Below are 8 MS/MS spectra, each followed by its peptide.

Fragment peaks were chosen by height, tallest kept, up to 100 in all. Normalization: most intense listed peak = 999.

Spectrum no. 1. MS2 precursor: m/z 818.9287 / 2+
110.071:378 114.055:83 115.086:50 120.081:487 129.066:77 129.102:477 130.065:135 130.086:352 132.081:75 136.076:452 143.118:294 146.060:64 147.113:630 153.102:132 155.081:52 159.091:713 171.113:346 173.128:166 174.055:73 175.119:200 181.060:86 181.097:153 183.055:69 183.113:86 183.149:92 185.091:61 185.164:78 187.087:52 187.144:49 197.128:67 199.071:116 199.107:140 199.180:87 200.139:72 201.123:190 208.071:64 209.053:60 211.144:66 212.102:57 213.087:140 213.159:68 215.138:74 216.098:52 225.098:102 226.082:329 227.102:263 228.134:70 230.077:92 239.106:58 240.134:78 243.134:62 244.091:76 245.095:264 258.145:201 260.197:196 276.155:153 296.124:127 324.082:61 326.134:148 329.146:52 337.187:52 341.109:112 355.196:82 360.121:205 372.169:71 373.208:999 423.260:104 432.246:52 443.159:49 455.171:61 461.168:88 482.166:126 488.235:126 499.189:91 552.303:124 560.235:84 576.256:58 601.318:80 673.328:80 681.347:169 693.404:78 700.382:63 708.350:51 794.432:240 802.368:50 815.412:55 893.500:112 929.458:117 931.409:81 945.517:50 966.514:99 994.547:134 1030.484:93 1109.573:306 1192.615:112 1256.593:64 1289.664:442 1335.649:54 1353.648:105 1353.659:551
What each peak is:
147.113: y1
1353.659: y11
129.102: y1-H2O
136.076: Imm-Y
1289.664: y11-CH4SO
130.086: y1-NH3
171.113: b2
1109.573: y9
143.118: a2
794.432: y6
360.121: internal PM[+15.9949]D
260.197: y2
681.347: y5
994.547: y8
153.102: b2-H2O
552.303: y4
893.500: y7
1192.615: y10-CH4SO
423.260: y3
461.168: internal PM[+15.9949]DT
560.235: internal PM[+15.9949]DTV
673.328: internal PM[+15.9949]DTVI
1335.649: y11-H2O
First choice: GLLPM[+15.9949]DTVIEEYLK
Certainty: confident
Calculated mass: 1635.8430 Da; Precursor mass error: -0.1 ppm; Residues whose order the peaks leave open: G1-L2, P4-M5

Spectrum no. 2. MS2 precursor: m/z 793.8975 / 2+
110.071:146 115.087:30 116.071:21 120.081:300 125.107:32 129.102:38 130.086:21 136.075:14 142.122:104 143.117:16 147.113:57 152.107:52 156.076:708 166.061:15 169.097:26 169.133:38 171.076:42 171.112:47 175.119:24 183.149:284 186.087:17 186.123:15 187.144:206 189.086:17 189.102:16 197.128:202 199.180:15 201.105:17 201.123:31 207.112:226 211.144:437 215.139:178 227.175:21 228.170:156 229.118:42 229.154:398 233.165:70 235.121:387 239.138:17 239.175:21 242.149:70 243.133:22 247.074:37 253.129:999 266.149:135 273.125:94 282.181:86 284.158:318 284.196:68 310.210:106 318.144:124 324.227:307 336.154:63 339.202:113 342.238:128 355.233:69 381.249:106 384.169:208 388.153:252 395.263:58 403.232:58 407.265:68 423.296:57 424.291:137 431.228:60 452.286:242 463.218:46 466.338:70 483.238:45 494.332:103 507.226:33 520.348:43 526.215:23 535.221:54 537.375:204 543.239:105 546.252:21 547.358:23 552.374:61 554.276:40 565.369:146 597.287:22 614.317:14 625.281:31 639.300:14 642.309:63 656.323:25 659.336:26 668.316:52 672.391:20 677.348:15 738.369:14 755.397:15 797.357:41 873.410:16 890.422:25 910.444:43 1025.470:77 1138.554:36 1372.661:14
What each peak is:
253.129: y2
156.076: y1
235.121: y2-H2O
284.158: b3-H2O
120.081: Imm-F
384.169: y3
187.144: a2
197.128: b2-H2O
215.139: b2
110.071: Imm-H
318.144: internal TSF-H2O
1025.470: y9
336.154: internal TSF
431.228: b4-H2O
668.316: y6
463.218: internal SFLD
483.238: y4
910.444: y8
797.357: y7
554.276: y5
1138.554: y10
659.336: b6-H2O
677.348: b6
1372.661: y12
First choice: LTSFLDLENAVMPH
Certainty: confident
Calculated mass: 1585.7810 Da; Precursor mass error: -0.4 ppm; Residues whose order the peaks leave open: L1-T2, S3-F4

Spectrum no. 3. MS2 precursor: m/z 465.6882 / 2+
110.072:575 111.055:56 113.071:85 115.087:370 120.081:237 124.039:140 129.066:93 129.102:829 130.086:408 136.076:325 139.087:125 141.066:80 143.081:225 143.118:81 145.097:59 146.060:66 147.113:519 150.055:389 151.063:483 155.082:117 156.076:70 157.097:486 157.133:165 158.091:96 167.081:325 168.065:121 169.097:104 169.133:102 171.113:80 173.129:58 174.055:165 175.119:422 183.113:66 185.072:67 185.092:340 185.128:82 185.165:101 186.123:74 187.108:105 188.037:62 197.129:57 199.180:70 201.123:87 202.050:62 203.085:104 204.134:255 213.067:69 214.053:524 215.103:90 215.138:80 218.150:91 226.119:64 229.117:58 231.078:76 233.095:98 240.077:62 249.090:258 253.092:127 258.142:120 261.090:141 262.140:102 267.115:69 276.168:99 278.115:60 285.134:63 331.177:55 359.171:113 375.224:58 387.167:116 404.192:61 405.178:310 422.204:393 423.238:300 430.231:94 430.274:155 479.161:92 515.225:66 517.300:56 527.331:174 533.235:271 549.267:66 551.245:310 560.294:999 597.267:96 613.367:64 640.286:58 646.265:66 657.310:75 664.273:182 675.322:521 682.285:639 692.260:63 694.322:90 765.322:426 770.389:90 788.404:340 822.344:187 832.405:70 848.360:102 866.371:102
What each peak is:
129.102: y1-H2O
682.285: y5
147.113: y1
765.322: y6-CH4SO
130.086: y1-NH3
422.204: y3
185.092: b2-CH4SO
405.178: y3-NH3
551.245: y4
533.235: y4-H2O
249.090: b2
204.134: y2
664.273: y5-H2O
187.108: y2-NH3
479.161: internal MEW[+31.9898]
231.078: b2-H2O
186.123: y2-H2O
404.192: y3-H2O
First choice: TM[+15.9949]MEW[+31.9898]GK
Certainty: probable
Calculated mass: 929.3623 Da; Precursor mass error: -0.5 ppm; Residues whose order the peaks leave open: T1-M2

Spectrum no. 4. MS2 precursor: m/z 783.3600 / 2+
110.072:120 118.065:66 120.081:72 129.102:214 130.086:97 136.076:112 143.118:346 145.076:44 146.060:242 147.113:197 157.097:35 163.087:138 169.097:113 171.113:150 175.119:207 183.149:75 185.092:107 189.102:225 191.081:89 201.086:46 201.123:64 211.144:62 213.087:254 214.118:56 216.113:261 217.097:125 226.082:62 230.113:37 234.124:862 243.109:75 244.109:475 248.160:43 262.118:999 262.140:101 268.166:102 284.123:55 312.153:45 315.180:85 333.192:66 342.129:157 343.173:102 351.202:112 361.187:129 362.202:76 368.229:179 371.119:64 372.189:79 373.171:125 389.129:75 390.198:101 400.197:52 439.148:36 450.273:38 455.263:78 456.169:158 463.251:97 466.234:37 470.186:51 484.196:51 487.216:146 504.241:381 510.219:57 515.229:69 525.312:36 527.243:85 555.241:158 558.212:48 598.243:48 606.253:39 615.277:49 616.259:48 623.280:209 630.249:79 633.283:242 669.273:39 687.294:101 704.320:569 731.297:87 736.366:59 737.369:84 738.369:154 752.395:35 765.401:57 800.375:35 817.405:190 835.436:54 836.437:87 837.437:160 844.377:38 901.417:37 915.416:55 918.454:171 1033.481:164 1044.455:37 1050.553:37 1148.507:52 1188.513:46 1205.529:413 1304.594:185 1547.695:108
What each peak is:
262.118: b2
234.124: a2
704.320: y6
244.109: b2-H2O
1205.529: y11
504.241: y4
143.118: internal AV-CO
633.283: y5
129.102: y1-H2O
147.113: y1
817.405: y7
918.454: y8
1033.481: y9
171.113: internal AV
487.216: y4-NH3
163.087: a1
361.187: b3
373.171: y3-NH3
343.173: b3-H2O
262.140: y2
687.294: y6-NH3
390.198: y3
130.086: y1-NH3
731.297: b7-H2O
630.249: b6-H2O
372.189: y3-H2O
243.109: internal NQ
389.129: internal GDDT
515.229: b5-H2O
333.192: a3
915.416: b9-H2O
1148.507: y10
400.197: b4-H2O
615.277: y5-H2O
616.259: y5-NH3
1188.513: y11-NH3
201.086: internal AE
844.377: b8-H2O
1044.455: b10-H2O
157.097: internal VG
800.375: y7-NH3
First choice: W[+3.9949]AVGDDTIAENQDK
Certainty: probable
Calculated mass: 1564.7005 Da; Precursor mass error: +3.1 ppm; Residues whose order the peaks leave open: W1-A2

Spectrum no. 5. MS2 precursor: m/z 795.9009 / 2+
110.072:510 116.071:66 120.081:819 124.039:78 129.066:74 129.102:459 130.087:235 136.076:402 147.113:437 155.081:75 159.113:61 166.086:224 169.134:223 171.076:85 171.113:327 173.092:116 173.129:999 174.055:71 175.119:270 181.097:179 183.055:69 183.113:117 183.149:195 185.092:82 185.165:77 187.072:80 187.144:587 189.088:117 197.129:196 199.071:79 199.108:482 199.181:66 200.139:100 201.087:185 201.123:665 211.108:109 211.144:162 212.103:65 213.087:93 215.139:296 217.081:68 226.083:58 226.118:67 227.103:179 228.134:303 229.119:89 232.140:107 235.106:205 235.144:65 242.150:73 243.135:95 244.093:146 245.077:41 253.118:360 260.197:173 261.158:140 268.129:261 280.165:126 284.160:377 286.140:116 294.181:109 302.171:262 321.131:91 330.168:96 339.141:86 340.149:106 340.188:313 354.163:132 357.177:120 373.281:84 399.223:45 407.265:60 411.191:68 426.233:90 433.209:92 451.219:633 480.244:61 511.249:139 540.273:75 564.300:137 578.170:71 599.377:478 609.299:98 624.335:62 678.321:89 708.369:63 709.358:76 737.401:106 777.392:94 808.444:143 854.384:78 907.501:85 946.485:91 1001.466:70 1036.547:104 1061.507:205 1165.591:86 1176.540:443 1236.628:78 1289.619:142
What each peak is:
173.129: a2
201.123: b2
599.377: y5
129.102: y1-H2O
1176.540: y9
147.113: y1
284.160: b3-H2O
340.188: internal PEI
302.171: b3
130.087: y1-NH3
1061.507: y8
260.197: y2
1289.619: y10
183.113: b2-H2O
330.168: internal TLD
946.485: y7
373.281: y3
578.170: internal DDW[+31.9898]E
First choice: SLTLDDW[+31.9898]EPEIIK
Certainty: probable
Calculated mass: 1589.7825 Da; Precursor mass error: +3.0 ppm; Residues whose order the peaks leave open: S1-L2, W7-E8, P9-E10

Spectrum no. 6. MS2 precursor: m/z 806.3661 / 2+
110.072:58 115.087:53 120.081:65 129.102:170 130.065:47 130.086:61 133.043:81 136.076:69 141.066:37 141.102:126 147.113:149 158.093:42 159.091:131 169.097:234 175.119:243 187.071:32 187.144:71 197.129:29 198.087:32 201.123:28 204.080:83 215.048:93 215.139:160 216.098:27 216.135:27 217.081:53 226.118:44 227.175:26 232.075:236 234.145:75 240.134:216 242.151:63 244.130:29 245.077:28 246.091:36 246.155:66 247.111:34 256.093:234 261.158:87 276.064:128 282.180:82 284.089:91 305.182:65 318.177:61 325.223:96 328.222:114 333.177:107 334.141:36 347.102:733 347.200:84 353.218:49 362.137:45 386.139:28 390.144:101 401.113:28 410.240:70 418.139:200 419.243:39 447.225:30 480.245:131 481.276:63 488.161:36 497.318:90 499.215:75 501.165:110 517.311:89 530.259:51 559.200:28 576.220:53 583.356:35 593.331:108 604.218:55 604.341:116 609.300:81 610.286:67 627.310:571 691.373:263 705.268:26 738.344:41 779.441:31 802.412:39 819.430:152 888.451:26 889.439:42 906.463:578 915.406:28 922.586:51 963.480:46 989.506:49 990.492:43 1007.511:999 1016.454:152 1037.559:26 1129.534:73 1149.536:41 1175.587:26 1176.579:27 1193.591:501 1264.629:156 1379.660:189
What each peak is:
1007.511: y10
347.102: b3
906.463: y9
1193.591: y11
691.373: y7
175.119: y1
232.075: b2
418.139: b4
1379.660: y13
215.139: internal LT
1264.629: y12
819.430: y8
159.091: Imm-W
276.064: internal C[+57.0215]D
604.341: y6
390.144: a4
517.311: y5
347.200: y3
204.080: a2
133.043: Imm-C(cam)
187.144: internal LT-CO
246.155: y2
604.218: b5
576.220: a5
989.506: y10-H2O
990.492: y10-NH3
158.093: y1-NH3
889.439: y9-NH3
802.412: y8-NH3
198.087: internal SQ-H2O
187.071: internal DA
197.129: internal LT-H2O
216.098: internal SQ
705.268: b6
888.451: y9-H2O
1175.587: y11-H2O
First choice: AC[+57.0215]DAWTSQSSGLTAR via the M+1 peak
Certainty: confident
Calculated mass: 1609.7155 Da; Residues whose order the peaks leave open: A1-C2, G11-L12

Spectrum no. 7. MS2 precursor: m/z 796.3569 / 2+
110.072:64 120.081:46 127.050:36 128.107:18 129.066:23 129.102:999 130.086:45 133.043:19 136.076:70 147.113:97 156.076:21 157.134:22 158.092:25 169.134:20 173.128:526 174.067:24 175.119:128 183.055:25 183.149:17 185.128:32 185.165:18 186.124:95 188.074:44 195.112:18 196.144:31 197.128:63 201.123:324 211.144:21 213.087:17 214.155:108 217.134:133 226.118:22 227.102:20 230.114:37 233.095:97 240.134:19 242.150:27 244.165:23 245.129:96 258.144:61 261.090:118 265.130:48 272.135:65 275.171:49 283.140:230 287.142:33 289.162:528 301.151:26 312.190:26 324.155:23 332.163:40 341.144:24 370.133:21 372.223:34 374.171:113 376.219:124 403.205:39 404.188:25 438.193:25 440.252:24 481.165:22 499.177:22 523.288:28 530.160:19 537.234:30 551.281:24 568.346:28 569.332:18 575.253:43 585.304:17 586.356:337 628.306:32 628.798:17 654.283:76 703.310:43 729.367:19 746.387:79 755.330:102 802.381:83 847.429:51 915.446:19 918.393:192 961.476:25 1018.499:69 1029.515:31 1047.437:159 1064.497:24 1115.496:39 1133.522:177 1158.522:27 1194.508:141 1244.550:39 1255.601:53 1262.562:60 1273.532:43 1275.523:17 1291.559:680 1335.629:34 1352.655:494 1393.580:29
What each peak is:
1291.559: y10
289.162: y2
283.140: b3-H2O
918.393: y7
1047.437: y8
1194.508: y9
175.119: y1
374.171: internal PFE
755.330: y6
654.283: y5
136.076: Imm-Y
272.135: y2-NH3
120.081: Imm-F
537.234: internal PFEY
301.151: b3
404.188: y3
158.092: y1-NH3
First choice: N[+0.9840]GKPFEYTSYDNR
Certainty: probable
Calculated mass: 1590.6951 Da; Precursor mass error: +2.6 ppm; Residues whose order the peaks leave open: N1-K3, S9-Y10

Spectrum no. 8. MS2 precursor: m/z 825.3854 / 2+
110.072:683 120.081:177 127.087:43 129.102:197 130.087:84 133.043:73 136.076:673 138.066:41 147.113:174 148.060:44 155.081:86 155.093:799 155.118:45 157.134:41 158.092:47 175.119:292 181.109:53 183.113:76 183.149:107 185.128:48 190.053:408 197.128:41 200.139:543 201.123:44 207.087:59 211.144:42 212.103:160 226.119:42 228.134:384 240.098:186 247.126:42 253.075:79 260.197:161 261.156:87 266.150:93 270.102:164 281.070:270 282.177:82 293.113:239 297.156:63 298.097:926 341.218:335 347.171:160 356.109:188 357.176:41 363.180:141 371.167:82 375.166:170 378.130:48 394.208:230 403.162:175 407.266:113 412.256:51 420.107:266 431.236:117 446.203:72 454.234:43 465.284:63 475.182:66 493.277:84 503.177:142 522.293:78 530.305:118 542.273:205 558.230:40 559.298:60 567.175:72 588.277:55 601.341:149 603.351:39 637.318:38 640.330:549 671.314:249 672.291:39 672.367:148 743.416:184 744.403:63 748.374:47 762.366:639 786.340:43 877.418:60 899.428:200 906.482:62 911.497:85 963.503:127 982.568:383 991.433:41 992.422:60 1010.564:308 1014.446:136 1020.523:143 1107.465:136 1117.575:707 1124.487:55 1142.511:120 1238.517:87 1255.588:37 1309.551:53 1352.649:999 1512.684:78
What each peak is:
200.139: a2
228.134: b2
341.218: b3
129.102: y1-H2O
147.113: y1
1107.465: y9
261.156: y2
1238.517: y10
130.087: y1-NH3
133.043: Imm-C(cam)
877.418: y7
1309.551: y11
412.256: b4
603.351: y5
First choice: NILAMN[+0.9840]DNC[+57.0215]TQLNK
Certainty: probable
Calculated mass: 1648.7549 Da; Precursor mass error: +0.8 ppm; Residues whose order the peaks leave open: N1-I2, N6-D7, N8-C9, T10-L12

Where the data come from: Species listed for the study: Spodoptera frugiperda and Trichoplusia ni. Digestion of the proteins employed trypsin. Fragment peaks have been charge-reduced to 1+ wherever their charge could be determined.